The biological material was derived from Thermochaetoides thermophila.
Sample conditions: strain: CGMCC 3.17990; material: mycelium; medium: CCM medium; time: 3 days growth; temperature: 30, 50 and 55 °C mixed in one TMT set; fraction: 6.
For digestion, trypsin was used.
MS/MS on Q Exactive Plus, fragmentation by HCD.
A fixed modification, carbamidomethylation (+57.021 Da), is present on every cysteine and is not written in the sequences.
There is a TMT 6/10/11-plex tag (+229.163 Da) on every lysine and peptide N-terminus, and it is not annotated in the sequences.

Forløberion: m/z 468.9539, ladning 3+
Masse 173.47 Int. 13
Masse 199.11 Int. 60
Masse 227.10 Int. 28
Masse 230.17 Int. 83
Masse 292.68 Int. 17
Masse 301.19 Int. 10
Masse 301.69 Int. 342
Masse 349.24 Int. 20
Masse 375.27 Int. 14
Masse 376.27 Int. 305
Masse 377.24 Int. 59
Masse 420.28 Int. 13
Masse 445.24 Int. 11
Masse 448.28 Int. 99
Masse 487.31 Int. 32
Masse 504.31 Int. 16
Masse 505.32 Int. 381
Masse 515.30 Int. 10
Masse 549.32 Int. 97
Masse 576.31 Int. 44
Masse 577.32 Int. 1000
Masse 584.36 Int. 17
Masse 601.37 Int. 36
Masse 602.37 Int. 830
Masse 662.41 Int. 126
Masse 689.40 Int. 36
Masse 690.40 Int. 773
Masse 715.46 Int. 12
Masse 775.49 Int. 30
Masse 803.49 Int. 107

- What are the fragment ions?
  b3 577.32 | y3 602.37 | b4 690.40 | y2 505.32 | y3^2+ 301.69 | y1 376.27 | a4 662.41 | b5 803.49 | b2 448.28 | a3 549.32 | tag ion 230.17 | internal-PE-CO 199.11 | b1 377.24 | y2-H2O 487.31 | a5 775.49 | internal-PE 227.10 | a1 349.24 | y3-H2O^2+ 292.68 | y3-H2O 584.36 | a2 420.28 | y4 715.46

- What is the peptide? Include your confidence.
  FAELLPEK (high)